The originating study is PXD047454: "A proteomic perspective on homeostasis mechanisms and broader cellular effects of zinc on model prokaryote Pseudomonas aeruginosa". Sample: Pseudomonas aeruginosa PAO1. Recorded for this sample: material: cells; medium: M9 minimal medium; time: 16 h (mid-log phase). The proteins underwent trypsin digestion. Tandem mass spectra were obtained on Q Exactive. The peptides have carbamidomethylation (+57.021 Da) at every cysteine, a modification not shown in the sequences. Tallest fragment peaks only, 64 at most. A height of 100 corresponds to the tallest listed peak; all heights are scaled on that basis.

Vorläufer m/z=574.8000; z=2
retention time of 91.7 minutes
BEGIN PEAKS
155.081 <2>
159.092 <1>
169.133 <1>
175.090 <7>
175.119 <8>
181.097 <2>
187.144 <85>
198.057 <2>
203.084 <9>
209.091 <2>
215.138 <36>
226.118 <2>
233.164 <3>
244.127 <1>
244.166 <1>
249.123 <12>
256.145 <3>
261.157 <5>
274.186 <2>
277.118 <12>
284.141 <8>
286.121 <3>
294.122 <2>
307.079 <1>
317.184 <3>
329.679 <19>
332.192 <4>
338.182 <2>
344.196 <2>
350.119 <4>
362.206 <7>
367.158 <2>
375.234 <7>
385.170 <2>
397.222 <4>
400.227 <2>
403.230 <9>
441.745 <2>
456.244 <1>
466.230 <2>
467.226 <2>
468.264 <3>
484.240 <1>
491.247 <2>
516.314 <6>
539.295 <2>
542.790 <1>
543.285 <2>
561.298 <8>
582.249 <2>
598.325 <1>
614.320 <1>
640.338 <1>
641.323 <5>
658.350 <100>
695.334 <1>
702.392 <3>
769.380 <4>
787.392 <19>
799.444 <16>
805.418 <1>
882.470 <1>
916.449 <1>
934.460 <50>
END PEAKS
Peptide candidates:
#1 TLFEPGETVR (almost certain, 99%)
PTMs: none; Formula: C51H81N13O17; Theoretical neutral mass: 1147.5873 Da; Bond coverage: 7 of 9; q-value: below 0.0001; Source protein: Transcription termination/antitermination protein NusG (nusG, Q9HWC4); Residues: 122-131; Species: Pseudomonas aeruginosa; Precursor neutral mass: 1147.585 Da; Order not shown by the fragments: T1-L2, G6-E7
Assignments: y(6) 658.350; a(2) 187.144; y(8) 934.460; b(2) 215.138; y(6)^2 329.679; y(7) 787.392; internal FE 277.118; internal FE-CO 249.123; y(5) 561.298; y(1) 175.119; b(3) 362.206; y(3) 375.234; internal LF 261.157; y(6)-NH3 641.323; y(7)-H2O 769.380; internal LF-CO 233.164; internal PG 155.081; b(3)-H2O 344.196; internal PGET 385.170; y(2) 274.186; b(4) 491.247; y(5)-H2O 543.285; internal PGETV 484.240; y(6)-H2O 640.338; y(8)-H2O 916.449